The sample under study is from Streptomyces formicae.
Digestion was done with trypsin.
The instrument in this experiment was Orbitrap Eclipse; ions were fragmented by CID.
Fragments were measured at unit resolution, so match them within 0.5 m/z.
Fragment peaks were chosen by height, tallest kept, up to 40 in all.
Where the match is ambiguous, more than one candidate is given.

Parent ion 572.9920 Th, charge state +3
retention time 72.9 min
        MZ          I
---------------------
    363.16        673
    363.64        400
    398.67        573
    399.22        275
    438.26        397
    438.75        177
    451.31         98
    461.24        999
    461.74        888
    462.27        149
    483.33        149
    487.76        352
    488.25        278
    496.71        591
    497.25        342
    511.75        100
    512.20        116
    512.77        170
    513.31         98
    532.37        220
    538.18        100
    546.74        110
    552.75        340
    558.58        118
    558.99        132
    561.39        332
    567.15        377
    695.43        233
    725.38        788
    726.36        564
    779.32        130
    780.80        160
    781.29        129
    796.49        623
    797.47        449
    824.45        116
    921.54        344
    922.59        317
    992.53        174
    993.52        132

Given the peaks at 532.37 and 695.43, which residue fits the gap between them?
The gap is 163.06, which matches tyrosine (Y), residue mass 163.06.

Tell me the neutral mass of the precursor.
1715.954 Da [(m/z − 1.00728) × 3].

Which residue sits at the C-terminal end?
Arginine, symbol R.

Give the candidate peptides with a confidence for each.
  (+304.21)-NLYTPVPDGLAPR	very high, 99%

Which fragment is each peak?
363.16: y7++; 438.26: y4-H2O; 461.24: y9++; 487.76: b6-H2O++; 496.71: b6++; 512.20: y10++; 513.31: y5; 532.37: b2; 567.15: prec-H2O+++; 695.43: b3; 725.38: y7; 796.49: b4; 824.45: y8; 921.54: y9; 992.53: b6; 993.52: b6 M+1

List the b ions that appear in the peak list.
b2, b3, b4 and b6.

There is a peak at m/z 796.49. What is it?
m/z 796.49 is identified as b4, representing the first 4 residues (NLYT), charge 1+.

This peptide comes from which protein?
Myo-inositol 2-dehydrogenase (KY5_0161c, A0A291Q0G0), residues 136 to 148.

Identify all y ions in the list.
y5, y7, y8, y9 and y10.